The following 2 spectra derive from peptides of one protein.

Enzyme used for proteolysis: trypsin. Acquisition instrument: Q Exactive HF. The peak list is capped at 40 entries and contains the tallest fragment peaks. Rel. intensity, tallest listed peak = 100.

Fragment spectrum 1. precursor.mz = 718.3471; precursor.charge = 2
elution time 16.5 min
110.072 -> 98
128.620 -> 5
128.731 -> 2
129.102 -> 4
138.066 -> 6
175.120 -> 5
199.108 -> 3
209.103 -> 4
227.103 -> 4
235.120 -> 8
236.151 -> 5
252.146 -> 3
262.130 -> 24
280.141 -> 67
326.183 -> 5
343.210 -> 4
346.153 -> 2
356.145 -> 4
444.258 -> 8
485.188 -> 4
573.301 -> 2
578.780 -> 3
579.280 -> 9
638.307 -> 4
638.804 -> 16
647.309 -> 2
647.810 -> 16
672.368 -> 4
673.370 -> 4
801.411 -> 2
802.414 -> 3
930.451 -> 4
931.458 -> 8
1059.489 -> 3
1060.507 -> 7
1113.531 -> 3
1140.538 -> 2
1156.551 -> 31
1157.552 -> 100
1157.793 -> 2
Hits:
1. AAHPEEEVETPAR | 99%
Ions assigned:
110.072: immonium H
280.141: b3
1156.551: y10
262.130: b3-18
235.120: HP internal
444.258: y4
175.120: y1
326.183: y3-17
930.451: y8
356.145: PEE internal
638.307: y11-18(2+)
227.103: PE internal
209.103: AH internal
343.210: y3
485.188: PEEE internal
672.368: y6
199.108: TP internal
252.146: a3
1059.489: y9
578.780: y10(2+)
801.411: y7
647.309: y11(2+)
573.301: y5

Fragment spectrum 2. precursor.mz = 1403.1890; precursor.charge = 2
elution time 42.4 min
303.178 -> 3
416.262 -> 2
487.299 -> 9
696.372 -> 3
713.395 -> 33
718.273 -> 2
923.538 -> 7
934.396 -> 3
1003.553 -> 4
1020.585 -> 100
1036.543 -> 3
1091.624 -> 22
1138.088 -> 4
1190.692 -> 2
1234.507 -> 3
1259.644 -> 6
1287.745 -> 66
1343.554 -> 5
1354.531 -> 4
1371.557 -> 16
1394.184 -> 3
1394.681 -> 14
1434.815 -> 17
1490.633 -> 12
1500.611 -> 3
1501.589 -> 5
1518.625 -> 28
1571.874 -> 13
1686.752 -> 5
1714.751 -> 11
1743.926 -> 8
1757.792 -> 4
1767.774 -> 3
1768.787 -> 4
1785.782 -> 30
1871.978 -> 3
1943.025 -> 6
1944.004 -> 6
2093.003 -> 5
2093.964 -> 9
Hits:
1. TADENGFQAQGDHFPVAPPIPEAIQR | 99%
Ions assigned:
1020.585: y9
1287.745: y12
713.395: y6
1785.782: b17
1518.625: b14
1091.624: y10
1434.815: y13
1371.557: b13
1394.681: precursor-17(2+)
1571.874: y14
1490.633: a14
1714.751: b16
487.299: y4
1743.926: y16
923.538: y8
1943.025: y18
1259.644: y23(2+)
1686.752: a16
1501.589: b14-17
1768.787: b17-18+i
1757.792: a17
1138.088: y21(2+)
1354.531: b13-17
1003.553: y9-17
303.178: y2
1500.611: b14-18
1394.184: precursor-18(2+)
934.396: b9
1767.774: b17-18
1871.978: y17
696.372: y6-17
1234.507: b12
1190.692: y11
416.262: y3
718.273: b7-17

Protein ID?
Endocuticle structural glycoprotein Abd-1 (Abd-1, A0A222NTA5, Locusta migratoria).

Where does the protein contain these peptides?
TADENGFQAQGDHFPVAPPIPEAIQR (148-173), AAHPEEEVETPAR (179-191).

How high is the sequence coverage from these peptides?
20% of the sequence (39 out of 193 residues).